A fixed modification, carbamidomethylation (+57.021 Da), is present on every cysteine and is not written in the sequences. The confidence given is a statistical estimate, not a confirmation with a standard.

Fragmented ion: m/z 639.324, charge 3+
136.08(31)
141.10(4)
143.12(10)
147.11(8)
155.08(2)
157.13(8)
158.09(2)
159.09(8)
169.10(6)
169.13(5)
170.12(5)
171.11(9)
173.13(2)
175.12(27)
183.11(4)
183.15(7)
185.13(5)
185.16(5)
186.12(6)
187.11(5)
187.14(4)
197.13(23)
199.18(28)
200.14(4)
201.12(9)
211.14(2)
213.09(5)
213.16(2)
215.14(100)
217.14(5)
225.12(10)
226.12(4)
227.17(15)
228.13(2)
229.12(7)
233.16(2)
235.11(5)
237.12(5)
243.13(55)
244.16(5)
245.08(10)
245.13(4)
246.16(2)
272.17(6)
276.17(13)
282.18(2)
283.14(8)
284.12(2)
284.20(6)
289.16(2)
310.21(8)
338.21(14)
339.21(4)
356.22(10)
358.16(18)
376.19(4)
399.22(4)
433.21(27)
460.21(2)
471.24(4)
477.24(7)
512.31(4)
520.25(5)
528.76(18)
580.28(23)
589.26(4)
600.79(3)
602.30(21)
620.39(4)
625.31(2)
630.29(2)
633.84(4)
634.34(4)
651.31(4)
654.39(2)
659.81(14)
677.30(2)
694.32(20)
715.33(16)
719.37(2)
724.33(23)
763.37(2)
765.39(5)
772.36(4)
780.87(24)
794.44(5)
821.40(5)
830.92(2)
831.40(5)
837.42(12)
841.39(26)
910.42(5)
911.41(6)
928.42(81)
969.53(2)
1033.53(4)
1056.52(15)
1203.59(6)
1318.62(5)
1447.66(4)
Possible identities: {"EIILEDFKSFNFGSNR": 0.99}
Modified residues: none
Matched intensity: 66%
Cleavages seen: 14 of 15
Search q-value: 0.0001
Ions assigned:
175.12 y1
289.16 y2
376.19 y3
433.21 y4
580.28 y5
694.32 y6
841.39 y7
928.42 y8
1056.52 y9
528.76 y9++
1203.59 y10
602.30 y10++
1318.62 y11
659.81 y11++
1447.66 y12
724.33 y12++
780.87 y13++
837.42 y14++
243.13 b2
356.22 b3
158.09 y1-NH3
677.30 y6-NH3
520.25 y9-NH3++
715.33 y12-H2O++
772.36 y13-NH3++
225.12 b2-H2O
338.21 b3-H2O
215.14 a2
199.18 int(II-CO)
227.17 int(II)
235.11 int(SF)
245.08 int(ED)
276.17 int(FK)
358.16 int(LED)
471.24 int(ILED)

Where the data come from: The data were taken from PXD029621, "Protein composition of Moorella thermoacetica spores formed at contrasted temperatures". The sample was obtained from Moorella thermoacetica ATCC 39073. The study asks how sporulation temperature affects the structure and protein composition of Moorella thermoacetica spores. Spores were produced at the optimal (55 °C) or low-limit (45 °C) temperature, and total spore protein extracts were compared by label-free shotgun proteomics on three biological replicates per temperature. Sample details: strain: ATCC 39073; material: spores; treatment: sporulation at 55 °C; medium: meat liver agar; extract: total spore protein extract. Enzyme: trypsin. The measurements used Exactive Plus as the mass spectrometer and HCD for fragmentation.